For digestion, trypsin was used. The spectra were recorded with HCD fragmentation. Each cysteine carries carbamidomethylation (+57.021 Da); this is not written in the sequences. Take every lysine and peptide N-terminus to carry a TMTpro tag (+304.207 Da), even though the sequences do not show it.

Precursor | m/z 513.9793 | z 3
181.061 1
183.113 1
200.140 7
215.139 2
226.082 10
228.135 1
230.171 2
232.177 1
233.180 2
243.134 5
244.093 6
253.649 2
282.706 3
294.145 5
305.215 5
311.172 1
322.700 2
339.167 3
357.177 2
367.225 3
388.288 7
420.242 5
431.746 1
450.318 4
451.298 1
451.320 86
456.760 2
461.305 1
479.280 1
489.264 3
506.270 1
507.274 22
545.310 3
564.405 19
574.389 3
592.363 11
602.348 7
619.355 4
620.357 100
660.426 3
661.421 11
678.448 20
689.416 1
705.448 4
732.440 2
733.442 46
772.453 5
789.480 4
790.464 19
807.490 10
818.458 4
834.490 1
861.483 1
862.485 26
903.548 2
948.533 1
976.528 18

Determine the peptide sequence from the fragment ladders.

Neutral precursor mass: 1538.916 Da, from m/z 513.9793 at charge 3+.

Here is the y series, read from the C-terminus and starting from water plus a proton (19.018):
y1 451.320: +432.302 = K(+304.21)
y2 564.405: +113.085 = L/I
y3 678.448: +114.043 = N
y4 807.490: +129.042 = E
Subtract the last y ion from the whole peptide (MH+): 732.43 = a gap, left open

Here is the b series, read from the N-terminus and starting from a proton (1.007):
b1 420.242: +419.235 = D with the terminal +304.21
b2 507.274: +87.032 = S
b3 620.357: +113.083 = L/I
b4 733.442: +113.085 = L/I
b5 862.485: +129.043 = E
b6 976.528: +114.043 = N
Between the last b ion and the whole peptide (MH+ - H2O): 545.38 = a gap, perhaps K(+304.21) + L/I

The matching sequence is DSLIENLK, which has a calculated mass of 1538.917 Da. These steps cannot tell L from I.

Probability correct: 99%
Peak assignments: 451.32 y1 +K, 564.41 y2 +L, 282.71 y2^2, 678.45 y3 +N, 807.49 y4 +E, 420.24 b1 +D, 507.27 b2 +S, 620.36 b3 +L, 733.44 b4 +I, 862.49 b5 +E, 976.53 b6 +N, 661.42 y3-17, 789.48 y4-18, 790.46 y4-17, 903.55 y5-17, 489.26 b2-18, 602.35 b3-18, 479.28 a2, 592.36 a3, 705.45 a4, 834.49 a5, 948.53 a6, 200.14 internal NL-28, 215.14 internal IE-28, 226.08 internal EN-18, 228.14 internal NL, 243.13 internal IE, 244.09 internal EN, 339.17 internal IEN-18, 357.18 internal IEN, 305.22 cleaved tag